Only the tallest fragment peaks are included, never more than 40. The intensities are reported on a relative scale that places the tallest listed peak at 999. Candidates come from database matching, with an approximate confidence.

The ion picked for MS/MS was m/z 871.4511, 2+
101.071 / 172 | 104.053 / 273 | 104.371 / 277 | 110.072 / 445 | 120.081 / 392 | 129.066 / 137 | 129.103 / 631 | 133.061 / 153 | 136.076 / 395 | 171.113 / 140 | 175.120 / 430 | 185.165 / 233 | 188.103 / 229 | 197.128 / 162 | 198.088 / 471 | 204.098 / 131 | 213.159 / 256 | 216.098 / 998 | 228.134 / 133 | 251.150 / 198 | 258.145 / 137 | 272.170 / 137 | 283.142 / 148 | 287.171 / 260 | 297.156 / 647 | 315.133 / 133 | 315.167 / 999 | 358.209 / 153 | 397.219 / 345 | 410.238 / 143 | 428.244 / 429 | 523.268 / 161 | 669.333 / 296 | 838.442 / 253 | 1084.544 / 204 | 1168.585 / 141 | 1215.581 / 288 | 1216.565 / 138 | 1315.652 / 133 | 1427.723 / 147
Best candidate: NTVIVMTSNLGSQHIQ
Certainty: 0.90
Molecular formula: C73H124N22O25S
Calculated monoisotopic mass: 1740.8829 Da
Precursor mass error: +2.7 ppm
Matched intensity: 62%
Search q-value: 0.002
Species: Bordetella bronchiseptica
Neutral mass: 1740.888 Da
Termini: one end was not made by the enzyme
Order not shown by the fragments: N1-T2, I4-V5, T7-L10, G11-Q13, H14-Q16
Interpreted peaks:
101.071 / 172 "imm Q" | 104.053 / 273 "imm M" | 104.371 / 277 "unknown" | 110.072 / 445 "imm H" | 120.081 / 392 "unknown" | 129.066 / 137 "y1-H2O" | 129.103 / 631 "unknown" | 133.061 / 153 "unknown" | 136.076 / 395 "unknown" | 171.113 / 140 "internal LG" | 175.120 / 430 "unknown" | 185.165 / 233 "internal VI-CO" | 188.103 / 229 "a2" | 197.128 / 162 "unknown" | 198.088 / 471 "b2-H2O" | 204.098 / 131 "unknown" | 213.159 / 256 "internal VI" | 216.098 / 998 "b2" | 228.134 / 133 "internal NL" | 251.150 / 198 "internal HI" | 258.145 / 137 "internal LGS" | 272.170 / 137 "unknown" | 283.142 / 148 "unknown" | 287.171 / 260 "a3" | 297.156 / 647 "b3-H2O" | 315.133 / 133 "unknown" | 315.167 / 999 "b3" | 358.209 / 153 "unknown" | 397.219 / 345 "y3" | 410.238 / 143 "b4-H2O" | 428.244 / 429 "unknown" | 523.268 / 161 "unknown" | 669.333 / 296 "y6" | 838.442 / 253 "unknown" | 1084.544 / 204 "y10" | 1168.585 / 141 "unknown" | 1215.581 / 288 "y11" | 1216.565 / 138 "unknown" | 1315.652 / 133 "unknown" | 1427.723 / 147 "y13"

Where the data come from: Sample source (organism): Bordetella bronchiseptica. Recorded for this sample: material: cells; medium: Stainer-Scholte medium. The sample was digested using trypsin. Analysis was carried out on Q Exactive.